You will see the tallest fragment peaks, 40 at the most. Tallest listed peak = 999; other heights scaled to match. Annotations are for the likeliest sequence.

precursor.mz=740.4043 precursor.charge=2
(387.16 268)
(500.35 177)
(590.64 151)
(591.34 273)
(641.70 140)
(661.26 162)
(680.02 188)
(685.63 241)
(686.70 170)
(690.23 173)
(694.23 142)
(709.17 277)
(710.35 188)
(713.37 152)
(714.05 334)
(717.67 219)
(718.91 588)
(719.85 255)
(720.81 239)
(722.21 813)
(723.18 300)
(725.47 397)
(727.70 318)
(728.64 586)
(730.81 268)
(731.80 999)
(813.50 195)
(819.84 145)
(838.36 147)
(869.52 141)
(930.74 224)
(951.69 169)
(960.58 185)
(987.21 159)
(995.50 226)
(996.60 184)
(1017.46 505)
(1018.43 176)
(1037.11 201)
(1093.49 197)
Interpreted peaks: no assignments
Suggested sequence: unknown
Neutral mass: 1478.794 Da

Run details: The sample under study is from Homo sapiens. MS used: LTQ FT. Fragment masses are of low resolution, good to about 0.5 m/z.